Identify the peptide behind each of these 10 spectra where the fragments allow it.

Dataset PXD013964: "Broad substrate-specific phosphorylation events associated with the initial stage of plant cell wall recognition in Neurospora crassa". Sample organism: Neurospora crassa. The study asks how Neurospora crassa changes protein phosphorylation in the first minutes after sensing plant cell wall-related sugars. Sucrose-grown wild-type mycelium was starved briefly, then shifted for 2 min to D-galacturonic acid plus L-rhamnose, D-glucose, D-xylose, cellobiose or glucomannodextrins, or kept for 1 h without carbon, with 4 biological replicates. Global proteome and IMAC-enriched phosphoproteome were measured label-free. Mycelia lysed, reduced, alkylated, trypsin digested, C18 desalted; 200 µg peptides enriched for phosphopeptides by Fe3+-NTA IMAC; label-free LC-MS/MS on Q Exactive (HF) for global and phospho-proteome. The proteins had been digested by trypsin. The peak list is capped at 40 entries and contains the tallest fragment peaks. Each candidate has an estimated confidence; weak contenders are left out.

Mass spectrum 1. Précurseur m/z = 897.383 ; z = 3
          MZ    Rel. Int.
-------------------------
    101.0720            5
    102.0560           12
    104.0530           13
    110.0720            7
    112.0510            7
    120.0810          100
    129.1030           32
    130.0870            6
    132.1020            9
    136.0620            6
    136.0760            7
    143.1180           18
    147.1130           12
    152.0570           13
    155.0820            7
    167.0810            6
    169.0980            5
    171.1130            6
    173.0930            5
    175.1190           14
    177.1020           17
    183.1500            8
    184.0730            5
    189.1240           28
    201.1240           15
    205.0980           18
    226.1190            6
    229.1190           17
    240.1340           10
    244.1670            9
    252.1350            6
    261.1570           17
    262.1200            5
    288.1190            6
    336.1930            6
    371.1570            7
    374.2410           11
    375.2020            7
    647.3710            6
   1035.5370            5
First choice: ATES[+79.9663]IAGESVANS[+79.9663]EFTDATSSVIGGK with an M+2 precursor
Conf.: very low
Could also be: ATES[+79.9663]IAGES[+79.9663]VANSEFTDATSSVIGGK with an M+2 precursor [very low]; ATESIAGES[+79.9663]VANS[+79.9663]EFTDATSSVIGGK with an M+2 precursor [very low]
Precursor neutral mass: 2689.127 Da (M+2 peak)
Annotated peaks (top candidate):
- immonium E, 102.0560
- immonium F, 120.0810
- y1-H2O, 129.1030
- y1-NH3, 130.0870
- y1, 147.1130
- b2-H2O, 155.0820
- b2, 173.0930
- y3, 261.1570
- TDA internal, 288.1190
- b4-H3PO4, 371.1570
- y4, 374.2410
- y7, 647.3710
- y11, 1035.5370

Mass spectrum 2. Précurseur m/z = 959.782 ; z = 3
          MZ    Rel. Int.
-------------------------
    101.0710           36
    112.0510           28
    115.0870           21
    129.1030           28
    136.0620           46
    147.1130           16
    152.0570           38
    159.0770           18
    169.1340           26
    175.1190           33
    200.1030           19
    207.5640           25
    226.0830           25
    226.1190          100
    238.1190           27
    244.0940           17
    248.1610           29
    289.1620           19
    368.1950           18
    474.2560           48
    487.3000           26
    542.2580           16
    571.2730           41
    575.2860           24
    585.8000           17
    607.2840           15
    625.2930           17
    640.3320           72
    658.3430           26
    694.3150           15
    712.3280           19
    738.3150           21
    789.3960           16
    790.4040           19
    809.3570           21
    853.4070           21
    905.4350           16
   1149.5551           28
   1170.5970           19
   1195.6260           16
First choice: TGGPQTTSPAAQSTASASPQIQAPS[+79.9663]PETK with an M+1 precursor
Conf.: moderate
Could also be: TGGPQTTSPAAQSTASAS[+79.9663]PQIQAPSPETK with an M+1 precursor [very low]
Precursor neutral mass: 2876.324 Da (M+1 peak)
Annotated peaks (top candidate):
- immonium Q, 101.0710
- y1-H2O, 129.1030
- y1, 147.1130
- b2, 159.0770
- y2, 248.1610
- PAAQ internal, 368.1950
- y4, 474.2560
- b6, 542.2580
- b7-H2O, 625.2930
- y6-H3PO4, 640.3320
- b8-H2O, 712.3280
- y6, 738.3150

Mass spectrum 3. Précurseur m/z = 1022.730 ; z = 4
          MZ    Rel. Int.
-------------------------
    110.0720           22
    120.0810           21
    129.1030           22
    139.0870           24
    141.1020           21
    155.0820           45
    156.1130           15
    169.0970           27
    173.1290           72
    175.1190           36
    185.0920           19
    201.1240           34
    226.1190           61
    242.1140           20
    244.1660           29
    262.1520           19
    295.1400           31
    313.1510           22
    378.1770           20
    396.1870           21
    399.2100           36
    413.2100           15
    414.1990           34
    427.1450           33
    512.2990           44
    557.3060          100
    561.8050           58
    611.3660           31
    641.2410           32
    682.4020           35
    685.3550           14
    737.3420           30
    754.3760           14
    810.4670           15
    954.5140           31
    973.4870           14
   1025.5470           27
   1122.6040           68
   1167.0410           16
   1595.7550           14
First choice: unknown
Precursor neutral mass: 4086.891 Da

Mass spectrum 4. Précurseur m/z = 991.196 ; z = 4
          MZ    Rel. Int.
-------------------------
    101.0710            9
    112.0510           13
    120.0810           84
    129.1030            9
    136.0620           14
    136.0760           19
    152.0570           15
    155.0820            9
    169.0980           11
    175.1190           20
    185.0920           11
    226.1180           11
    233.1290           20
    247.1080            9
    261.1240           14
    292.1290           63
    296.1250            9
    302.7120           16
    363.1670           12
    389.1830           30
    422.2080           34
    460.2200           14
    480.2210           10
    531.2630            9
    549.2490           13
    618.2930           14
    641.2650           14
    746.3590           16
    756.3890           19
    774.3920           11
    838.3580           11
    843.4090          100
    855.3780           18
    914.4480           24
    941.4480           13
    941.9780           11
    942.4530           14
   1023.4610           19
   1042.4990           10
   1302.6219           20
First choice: NPSGPSPM[+15.9949]APAPLNTTSS[+79.9663]PPPGNQYTPYQAPGASGANNR with an M+2 precursor
Conf.: very low
Could also be: NPSGPSPM[+15.9949]APAPLNTTSSPPPGNQY[+79.9663]TPYQAPGASGANNR with an M+2 precursor [very low]; NPSGPSPM[+15.9949]APAPLNTTSSPPPGNQYT[+79.9663]PYQAPGASGANNR with an M+2 precursor [very low]; NPSGPSPM[+15.9949]APAPLNTTS[+79.9663]SPPPGNQYTPYQAPGASGANNR with an M+2 precursor [very low]
Precursor neutral mass: 3960.755 Da (M+2 peak)
Annotated peaks (top candidate):
- immonium Q, 101.0710
- immonium Y, 136.0760
- y1, 175.1190
- APG internal, 226.1180
- YQA internal, 363.1670
- PYQ internal, 389.1830
- y9++, 422.2080
- PYQA internal, 460.2200
- y5, 531.2630
- y6, 618.2930
- y8, 746.3590
- y9, 843.4090
- b9, 855.3780
- y10, 914.4480
- b11, 1023.4610
- y11, 1042.4990
- y13, 1302.6219

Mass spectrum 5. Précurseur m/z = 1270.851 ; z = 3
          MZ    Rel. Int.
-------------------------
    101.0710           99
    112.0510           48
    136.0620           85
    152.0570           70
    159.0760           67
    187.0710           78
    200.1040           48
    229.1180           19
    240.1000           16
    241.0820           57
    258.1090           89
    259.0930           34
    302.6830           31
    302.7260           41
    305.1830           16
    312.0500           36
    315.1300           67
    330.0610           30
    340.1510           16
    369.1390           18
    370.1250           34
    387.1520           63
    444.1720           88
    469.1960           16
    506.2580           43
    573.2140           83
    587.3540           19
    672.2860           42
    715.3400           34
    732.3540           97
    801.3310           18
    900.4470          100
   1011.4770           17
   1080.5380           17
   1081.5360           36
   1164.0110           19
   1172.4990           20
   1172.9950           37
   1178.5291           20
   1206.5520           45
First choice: DAQEEVEAPVPEDSHNADETAGSAT[+79.9663]PT[+79.9663]PAPESNGTK with an M+2 precursor
Conf.: low
Could also be: DAQEEVEAPVPEDSHNADETAGS[+79.9663]ATPT[+79.9663]PAPESNGTK with an M+2 precursor [very low]; DAQEEVEAPVPEDSHNADET[+79.9663]AGSATPT[+79.9663]PAPESNGTK with an M+2 precursor [very low]; DAQEEVEAPVPEDS[+79.9663]HNADETAGSATPT[+79.9663]PAPESNGTK with an M+2 precursor [very low]
Precursor neutral mass: 3809.531 Da (M+2 peak)
Annotated peaks (top candidate):
- immonium Q, 101.0710
- a2, 159.0760
- b2, 187.0710
- AQ internal, 200.1040
- EV internal, 229.1180
- QE-H2O internal, 240.1000
- EE-H2O internal, 241.0820
- QE internal, 258.1090
- EE internal, 259.0930
- y3, 305.1830
- b3, 315.1300
- QEE-H2O internal, 369.1390
- QEE internal, 387.1520
- b4, 444.1720
- y5, 506.2580
- b5, 573.2140
- b6, 672.2860
- y7, 732.3540
- b7, 801.3310
- y9, 900.4470
- y11-H3PO4, 1080.5380
- y11-H3PO4 isotope, 1081.5360
- y11, 1178.5291

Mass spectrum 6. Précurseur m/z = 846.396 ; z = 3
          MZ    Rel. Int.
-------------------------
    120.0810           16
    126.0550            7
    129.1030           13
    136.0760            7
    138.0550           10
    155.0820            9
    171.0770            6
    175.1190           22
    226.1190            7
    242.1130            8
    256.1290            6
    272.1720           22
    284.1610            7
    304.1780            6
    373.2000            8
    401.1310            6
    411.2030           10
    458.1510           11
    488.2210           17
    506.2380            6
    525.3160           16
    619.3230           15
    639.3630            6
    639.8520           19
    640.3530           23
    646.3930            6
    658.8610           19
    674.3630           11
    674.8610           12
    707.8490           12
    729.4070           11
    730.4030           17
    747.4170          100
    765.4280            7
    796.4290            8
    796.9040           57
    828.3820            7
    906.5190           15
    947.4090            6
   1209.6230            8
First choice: TSAATM[+15.9949]SSNPGTPPFS[+79.9663]PGLNPGVPR with an M+1 precursor
Conf.: high
Could also be: none found
Share of listed intensity explained: 26%
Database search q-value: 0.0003
Precursor neutral mass: 2536.166 Da (M+1 peak)
Annotated peaks:
- immonium F, 120.0810
- b2-H2O, 171.0770
- y1, 175.1190
- b3-H2O, 242.1130
- PGT internal, 256.1290
- y2, 272.1720
- y5, 525.3160
- y6, 639.3630
- y13-H3PO4++, 658.8610
- y13++, 707.8490
- y9, 906.5190

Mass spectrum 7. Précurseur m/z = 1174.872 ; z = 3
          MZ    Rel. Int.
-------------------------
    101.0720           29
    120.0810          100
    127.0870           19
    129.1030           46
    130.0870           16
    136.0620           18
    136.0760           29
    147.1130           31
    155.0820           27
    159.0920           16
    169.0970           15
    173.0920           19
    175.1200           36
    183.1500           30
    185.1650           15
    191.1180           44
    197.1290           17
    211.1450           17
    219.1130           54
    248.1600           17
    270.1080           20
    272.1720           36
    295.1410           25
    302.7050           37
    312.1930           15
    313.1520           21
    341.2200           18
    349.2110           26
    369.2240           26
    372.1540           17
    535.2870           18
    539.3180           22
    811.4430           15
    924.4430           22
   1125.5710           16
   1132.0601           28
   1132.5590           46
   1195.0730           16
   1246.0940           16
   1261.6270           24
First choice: FATDGPLTMTGS[+79.9663]PSSSSPRPPLFADNSSTWTTK with an M+1 precursor
Conf.: moderate
Could also be: FATDGPLTMTGSPSSSS[+79.9663]PRPPLFADNSSTWTTK with an M+1 precursor [very low]
Precursor neutral mass: 3521.594 Da (M+1 peak)
Annotated peaks (top candidate):
- immonium F, 120.0810
- y1-H2O, 129.1030
- y1-NH3, 130.0870
- y1, 147.1130
- immonium W, 159.0920
- a2, 191.1180
- b2, 219.1130
- y2, 248.1600
- DGP internal, 270.1080
- PLT internal, 312.1930
- y3, 349.2110
- y4, 535.2870
- y8, 924.4430
- y21++, 1132.0601
- y21++ isotope, 1132.5590
- y23-H3PO4++, 1195.0730

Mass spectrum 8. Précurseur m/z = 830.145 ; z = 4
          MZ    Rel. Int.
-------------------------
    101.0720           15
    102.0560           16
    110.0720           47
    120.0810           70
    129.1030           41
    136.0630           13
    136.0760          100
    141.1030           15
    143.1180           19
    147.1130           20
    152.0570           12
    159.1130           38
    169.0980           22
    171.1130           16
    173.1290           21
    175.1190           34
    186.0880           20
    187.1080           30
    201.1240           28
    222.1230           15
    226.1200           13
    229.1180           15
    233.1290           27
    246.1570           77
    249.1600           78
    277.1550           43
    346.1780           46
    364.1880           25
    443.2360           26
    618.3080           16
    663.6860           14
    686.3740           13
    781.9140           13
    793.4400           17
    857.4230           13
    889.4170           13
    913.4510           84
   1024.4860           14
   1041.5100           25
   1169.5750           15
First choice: IYSVGQPYPPRLS[+79.9663]PDTSAHQQPAQQQDAR with an M+2 precursor
Conf.: low
Could also be: IYSVGQPY[+79.9663]PPRLSPDTSAHQQPAQQQDAR with an M+2 precursor [very low]
Precursor neutral mass: 3316.551 Da (M+2 peak)
Annotated peaks (top candidate):
- immonium Q, 101.0720
- immonium H, 110.0720
- immonium Y, 136.0760
- PA-CO internal, 141.1030
- SV-CO internal, 159.1130
- PA internal, 169.0980
- y1, 175.1190
- GQ internal, 186.0880
- SV internal, 187.1080
- QP internal, 226.1200
- y2, 246.1570
- a2, 249.1600
- b2, 277.1550
- b3-H2O, 346.1780
- b3, 364.1880
- b12++, 686.3740
- y16++, 889.4170
- y8, 913.4510
- y9-NH3, 1024.4860
- y9, 1041.5100
- y10, 1169.5750

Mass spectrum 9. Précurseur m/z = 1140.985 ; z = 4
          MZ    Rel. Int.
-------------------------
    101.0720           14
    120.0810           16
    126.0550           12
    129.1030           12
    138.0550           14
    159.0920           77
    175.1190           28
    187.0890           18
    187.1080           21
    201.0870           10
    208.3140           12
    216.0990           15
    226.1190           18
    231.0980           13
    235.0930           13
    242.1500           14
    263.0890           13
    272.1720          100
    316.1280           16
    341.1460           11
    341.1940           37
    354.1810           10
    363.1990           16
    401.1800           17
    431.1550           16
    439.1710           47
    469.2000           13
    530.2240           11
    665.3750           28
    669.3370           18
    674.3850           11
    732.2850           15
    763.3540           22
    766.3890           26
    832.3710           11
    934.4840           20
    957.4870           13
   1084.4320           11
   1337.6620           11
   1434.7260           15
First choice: DVWEDSPESLQLQTEVSTPQQDEEQTEEATAES[+79.9663]PQVS[+79.9663]PR with an M+1 precursor
Conf.: very low
Could also be: DVWEDSPES[+79.9663]LQLQTEVSTPQQDEEQTEEATAESPQVS[+79.9663]PR with an M+1 precursor [very low]; DVWEDSPESLQLQTEVST[+79.9663]PQQDEEQTEEATAESPQVS[+79.9663]PR with an M+1 precursor [very low]
Precursor neutral mass: 4559.911 Da (M+1 peak)
Annotated peaks (top candidate):
- immonium Q, 101.0720
- immonium W, 159.0920
- y1, 175.1190
- a2, 187.1080
- EA internal, 201.0870
- PQ internal, 226.1190
- TE internal, 231.0980
- LQ internal, 242.1500
- y2, 272.1720
- WE internal, 316.1280
- y3-H3PO4, 341.1940
- b3, 401.1800
- WED internal, 431.1550
- y3, 439.1710
- b4, 530.2240
- y6-H3PO4, 665.3750
- b6, 732.2850
- y6, 763.3540
- y7-H3PO4, 832.3710

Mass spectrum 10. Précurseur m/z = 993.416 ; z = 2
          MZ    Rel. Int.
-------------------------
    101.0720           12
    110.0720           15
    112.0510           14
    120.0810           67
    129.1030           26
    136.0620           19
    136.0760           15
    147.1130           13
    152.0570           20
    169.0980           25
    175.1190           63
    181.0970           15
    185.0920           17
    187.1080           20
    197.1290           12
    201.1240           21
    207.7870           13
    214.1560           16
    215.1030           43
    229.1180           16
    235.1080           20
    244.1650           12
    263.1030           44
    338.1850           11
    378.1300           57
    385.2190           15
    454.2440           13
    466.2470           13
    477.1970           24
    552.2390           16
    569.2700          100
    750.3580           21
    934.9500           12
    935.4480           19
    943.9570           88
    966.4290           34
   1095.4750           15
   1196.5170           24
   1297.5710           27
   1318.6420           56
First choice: VDFDLTTESETNS[+79.9663]QYR with an M+1 precursor
Conf.: moderate
Could also be: VDFDLTTESET[+79.9663]NSQYR with an M+1 precursor [very low]
Precursor neutral mass: 1984.817 Da (M+1 peak)
Annotated peaks (top candidate):
- immonium Q, 101.0720
- immonium F, 120.0810
- immonium Y, 136.0760
- y1, 175.1190
- a2, 187.1080
- b2, 215.1030
- y2, 338.1850
- DFD internal, 378.1300
- y3, 466.2470
- b4, 477.1970
- y6-H3PO4, 750.3580
- y8-H3PO4, 966.4290
- y9-H3PO4, 1095.4750
- y10-H3PO4, 1196.5170
- y11-H3PO4, 1297.5710